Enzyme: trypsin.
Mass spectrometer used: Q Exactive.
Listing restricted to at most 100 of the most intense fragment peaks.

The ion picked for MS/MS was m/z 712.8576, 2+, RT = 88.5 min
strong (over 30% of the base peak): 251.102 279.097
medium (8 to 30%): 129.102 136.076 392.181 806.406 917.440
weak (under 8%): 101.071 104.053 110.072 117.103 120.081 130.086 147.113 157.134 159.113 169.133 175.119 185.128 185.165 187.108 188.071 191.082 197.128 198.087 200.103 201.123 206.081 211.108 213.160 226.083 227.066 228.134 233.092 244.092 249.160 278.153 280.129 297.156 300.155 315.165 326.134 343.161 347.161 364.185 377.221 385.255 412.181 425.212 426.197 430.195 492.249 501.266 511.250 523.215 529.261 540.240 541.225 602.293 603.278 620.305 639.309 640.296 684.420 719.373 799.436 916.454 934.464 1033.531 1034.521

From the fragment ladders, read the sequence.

For precursor m/z 712.8576 and charge 2+: neutral mass 1423.701 Da.

Series: y; read from: C-terminus; start: water plus a proton (19.018):
y1 147.113: +128.095 = K
y2 278.153: +131.040 = M
y3 377.221: +99.068 = V
y4 492.249: +115.028 = D
y5 620.305: +128.056 = Q
y6 719.373: +99.068 = V
y7 806.406: +87.033 = S
y8 934.464: +128.058 = Q
y9 1033.531: +99.067 = V
Between the last y ion and the whole peptide (MH+): 391.18 = an unresolved gap

b ions in order from the N-terminus, measured from a proton (1.007):
b2 279.097: +278.090 = possibly D + Y, or F + M, or M + M(+15.99)
b3 392.181: +113.084 = L/I

From these steps alone: [278.090]LVQSVQDVMK. Leu and Ile weigh the same, so both are written L.

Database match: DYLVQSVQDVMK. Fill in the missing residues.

The gap of 278.090 is DY, calculated 278.090.
Whole peptide: calculated 1423.702 Da, measured 1423.701.

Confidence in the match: 99%
Marked peaks: 101.071 = Imm-Q; 104.053 = Imm-M; 129.102 = y1-H2O; 130.086 = y1-NH3; 136.076 = Imm-Y; 147.113 = y1; 159.113 = internal SV-CO; 185.165 = internal LV-CO; 187.108 = internal SV; 213.160 = internal LV; 228.134 = internal VQ; 244.092 = internal QD; 251.102 = a2; 278.153 = y2; 279.097 = b2; 297.156 = internal VQS-H2O; 315.165 = internal VQS; 343.161 = internal VQD; 364.185 = a3; 377.221 = y3; 392.181 = b3; 430.195 = internal SVQD; 492.249 = y4; 603.278 = y5-NH3; 620.305 = y5; 719.373 = y6; 806.406 = y7; 917.440 = y8-NH3; 934.464 = y8; 1033.531 = y9